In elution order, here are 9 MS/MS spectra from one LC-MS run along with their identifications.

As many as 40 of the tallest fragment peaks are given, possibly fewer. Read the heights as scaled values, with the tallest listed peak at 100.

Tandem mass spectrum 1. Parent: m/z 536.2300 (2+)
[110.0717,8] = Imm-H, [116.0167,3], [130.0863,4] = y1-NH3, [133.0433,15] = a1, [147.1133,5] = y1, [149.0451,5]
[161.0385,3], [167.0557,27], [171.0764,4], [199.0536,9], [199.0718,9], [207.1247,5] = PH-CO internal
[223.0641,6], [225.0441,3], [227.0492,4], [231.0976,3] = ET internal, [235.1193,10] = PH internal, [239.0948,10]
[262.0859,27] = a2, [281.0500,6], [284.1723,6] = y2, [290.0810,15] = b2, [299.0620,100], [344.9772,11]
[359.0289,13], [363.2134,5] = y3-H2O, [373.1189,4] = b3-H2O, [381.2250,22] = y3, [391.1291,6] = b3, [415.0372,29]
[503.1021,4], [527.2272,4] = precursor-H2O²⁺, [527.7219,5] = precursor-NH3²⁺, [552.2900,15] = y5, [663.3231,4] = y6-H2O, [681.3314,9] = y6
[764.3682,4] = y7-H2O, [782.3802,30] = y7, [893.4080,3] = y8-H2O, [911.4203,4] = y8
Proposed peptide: C[Carbamidomethyl]ETEGNPHK - secure

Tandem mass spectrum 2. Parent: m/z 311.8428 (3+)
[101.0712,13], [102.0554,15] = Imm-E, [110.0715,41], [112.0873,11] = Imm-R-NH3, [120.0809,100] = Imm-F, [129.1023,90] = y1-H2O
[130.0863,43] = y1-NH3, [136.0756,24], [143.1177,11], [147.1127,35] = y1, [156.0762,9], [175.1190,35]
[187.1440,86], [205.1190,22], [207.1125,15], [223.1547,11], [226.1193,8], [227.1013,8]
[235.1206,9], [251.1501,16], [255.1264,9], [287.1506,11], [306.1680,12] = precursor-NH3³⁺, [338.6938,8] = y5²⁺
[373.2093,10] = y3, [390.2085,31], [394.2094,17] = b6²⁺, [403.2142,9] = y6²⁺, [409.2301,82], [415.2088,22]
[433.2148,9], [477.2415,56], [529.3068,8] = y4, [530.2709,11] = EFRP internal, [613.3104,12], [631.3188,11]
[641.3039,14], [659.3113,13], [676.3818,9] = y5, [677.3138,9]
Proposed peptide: KEFRPEK - probable; alternatively EFRPEKK - outside chance

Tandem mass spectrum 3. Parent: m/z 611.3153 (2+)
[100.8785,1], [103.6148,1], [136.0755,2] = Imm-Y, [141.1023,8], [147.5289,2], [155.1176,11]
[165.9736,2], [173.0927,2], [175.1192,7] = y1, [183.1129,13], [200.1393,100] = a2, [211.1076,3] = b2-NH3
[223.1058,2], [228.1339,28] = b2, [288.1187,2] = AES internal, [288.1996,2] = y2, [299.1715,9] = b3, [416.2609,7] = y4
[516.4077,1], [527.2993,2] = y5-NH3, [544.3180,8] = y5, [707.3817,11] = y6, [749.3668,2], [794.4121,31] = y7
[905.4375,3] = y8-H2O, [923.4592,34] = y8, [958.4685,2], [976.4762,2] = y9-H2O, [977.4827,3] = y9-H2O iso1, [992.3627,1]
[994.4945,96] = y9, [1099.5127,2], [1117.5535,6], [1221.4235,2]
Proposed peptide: NIAESYQGALR - secure

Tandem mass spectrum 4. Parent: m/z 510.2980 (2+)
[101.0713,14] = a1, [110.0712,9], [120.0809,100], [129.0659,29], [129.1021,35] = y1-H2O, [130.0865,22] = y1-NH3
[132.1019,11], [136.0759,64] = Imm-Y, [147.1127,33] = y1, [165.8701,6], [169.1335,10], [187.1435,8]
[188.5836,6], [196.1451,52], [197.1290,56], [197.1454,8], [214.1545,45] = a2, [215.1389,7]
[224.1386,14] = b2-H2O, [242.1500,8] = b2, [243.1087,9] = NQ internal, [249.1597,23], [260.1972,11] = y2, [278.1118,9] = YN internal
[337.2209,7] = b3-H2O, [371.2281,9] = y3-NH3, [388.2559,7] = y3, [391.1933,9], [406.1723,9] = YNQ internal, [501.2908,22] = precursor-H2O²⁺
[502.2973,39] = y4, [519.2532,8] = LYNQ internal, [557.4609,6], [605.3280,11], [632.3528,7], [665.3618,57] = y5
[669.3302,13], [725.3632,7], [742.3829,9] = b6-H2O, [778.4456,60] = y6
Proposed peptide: QILYNQLK - secure

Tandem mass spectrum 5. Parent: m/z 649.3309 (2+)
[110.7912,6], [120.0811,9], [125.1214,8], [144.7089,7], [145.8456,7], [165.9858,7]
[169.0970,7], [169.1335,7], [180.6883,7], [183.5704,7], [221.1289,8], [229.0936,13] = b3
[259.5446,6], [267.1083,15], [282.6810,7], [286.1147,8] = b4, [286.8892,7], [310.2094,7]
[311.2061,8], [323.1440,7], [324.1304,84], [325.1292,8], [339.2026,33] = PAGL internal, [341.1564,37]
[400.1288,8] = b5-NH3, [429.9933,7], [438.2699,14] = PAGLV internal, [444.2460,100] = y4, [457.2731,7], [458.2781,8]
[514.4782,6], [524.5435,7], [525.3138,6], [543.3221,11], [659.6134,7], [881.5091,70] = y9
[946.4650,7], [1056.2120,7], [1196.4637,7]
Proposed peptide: GGNGMPAGLVPAEK - probable

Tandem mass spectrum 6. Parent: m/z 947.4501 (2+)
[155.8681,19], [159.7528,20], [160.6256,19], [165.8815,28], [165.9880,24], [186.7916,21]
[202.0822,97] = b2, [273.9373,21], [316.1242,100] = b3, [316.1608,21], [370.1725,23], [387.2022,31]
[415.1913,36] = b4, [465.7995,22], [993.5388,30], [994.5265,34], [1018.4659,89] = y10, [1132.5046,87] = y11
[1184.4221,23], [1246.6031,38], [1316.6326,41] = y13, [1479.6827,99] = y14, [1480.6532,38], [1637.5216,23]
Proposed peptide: SNNVYAINGELNNDASAK - probable

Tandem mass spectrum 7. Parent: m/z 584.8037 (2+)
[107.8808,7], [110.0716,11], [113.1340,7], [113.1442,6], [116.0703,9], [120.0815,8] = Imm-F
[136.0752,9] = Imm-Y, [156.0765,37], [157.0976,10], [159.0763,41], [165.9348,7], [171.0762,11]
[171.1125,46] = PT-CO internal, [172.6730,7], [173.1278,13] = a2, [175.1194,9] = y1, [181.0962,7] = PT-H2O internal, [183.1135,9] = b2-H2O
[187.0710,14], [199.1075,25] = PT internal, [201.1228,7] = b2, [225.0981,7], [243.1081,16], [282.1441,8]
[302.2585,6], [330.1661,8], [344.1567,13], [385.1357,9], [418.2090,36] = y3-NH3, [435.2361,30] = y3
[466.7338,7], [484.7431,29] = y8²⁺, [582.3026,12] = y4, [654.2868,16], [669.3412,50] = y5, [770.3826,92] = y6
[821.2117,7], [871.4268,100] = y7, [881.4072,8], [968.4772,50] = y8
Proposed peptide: ISPTTSFPYR - secure

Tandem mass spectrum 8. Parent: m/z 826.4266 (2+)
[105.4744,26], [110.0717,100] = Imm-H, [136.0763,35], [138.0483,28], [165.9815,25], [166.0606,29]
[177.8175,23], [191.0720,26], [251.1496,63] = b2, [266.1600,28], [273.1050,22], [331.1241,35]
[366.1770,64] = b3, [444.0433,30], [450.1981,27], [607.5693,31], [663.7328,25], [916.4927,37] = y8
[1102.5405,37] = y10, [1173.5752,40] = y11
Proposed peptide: IHDIAGEPFNINSPK - probable

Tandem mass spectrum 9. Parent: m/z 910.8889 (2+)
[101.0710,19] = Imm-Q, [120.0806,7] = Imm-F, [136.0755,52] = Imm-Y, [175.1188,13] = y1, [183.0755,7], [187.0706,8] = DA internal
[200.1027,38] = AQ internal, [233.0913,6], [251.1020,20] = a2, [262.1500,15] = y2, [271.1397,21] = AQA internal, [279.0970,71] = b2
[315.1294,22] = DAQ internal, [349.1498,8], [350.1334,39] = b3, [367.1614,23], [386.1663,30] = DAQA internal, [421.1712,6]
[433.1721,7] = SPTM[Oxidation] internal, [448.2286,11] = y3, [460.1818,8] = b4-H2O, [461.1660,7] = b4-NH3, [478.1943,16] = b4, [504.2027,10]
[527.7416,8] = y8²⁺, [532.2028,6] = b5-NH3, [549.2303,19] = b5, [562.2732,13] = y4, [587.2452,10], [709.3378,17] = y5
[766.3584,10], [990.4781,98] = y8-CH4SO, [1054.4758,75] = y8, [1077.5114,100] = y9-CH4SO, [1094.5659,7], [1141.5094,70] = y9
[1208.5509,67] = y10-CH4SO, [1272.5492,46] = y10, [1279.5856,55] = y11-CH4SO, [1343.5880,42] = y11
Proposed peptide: YDAQAMSPTM[Oxidation]FNWSR - secure

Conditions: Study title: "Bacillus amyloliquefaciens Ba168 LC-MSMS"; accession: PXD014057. The sample under study is from Bacillus amyloliquefaciens. Shotgun proteomic profiling of the secreted proteins of the biocontrol strain Bacillus amyloliquefaciens Ba168 to identify antimicrobial proteins active against apple blue mold (Penicillium expansum). A single culture supernatant protein sample was analysed; no comparative groups. Proteolytic enzyme: trypsin. Instrument | Q Exactive.